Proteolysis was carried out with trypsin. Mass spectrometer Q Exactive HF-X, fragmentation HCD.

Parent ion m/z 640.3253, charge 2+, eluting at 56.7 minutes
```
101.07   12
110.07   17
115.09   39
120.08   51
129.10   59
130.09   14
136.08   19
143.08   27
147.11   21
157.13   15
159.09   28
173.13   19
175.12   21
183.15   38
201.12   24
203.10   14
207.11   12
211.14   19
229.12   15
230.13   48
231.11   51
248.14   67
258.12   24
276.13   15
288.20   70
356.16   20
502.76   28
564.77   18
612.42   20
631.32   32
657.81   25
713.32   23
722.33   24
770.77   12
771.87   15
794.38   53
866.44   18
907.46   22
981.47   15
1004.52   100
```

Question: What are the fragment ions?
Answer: 175.12 y1 +R, 288.20 y2 +I, 631.32 y5 +NND, 794.38 y6 +Y, 907.46 y7 +L, 1004.52 y8 +P, 502.76 y8²⁺, 276.13 b2 +QF, 258.12 b2-H2O, 356.16 b3-NH3, 101.07 a1, 248.14 a2, 183.15 internal-PL-CO, 201.12 internal-DI-CO, 211.14 internal-PL, 229.12 internal-DI, 120.08 immonium F, 136.08 immonium Y

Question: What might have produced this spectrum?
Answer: QFPLYNNDIR
Confidence: 0.99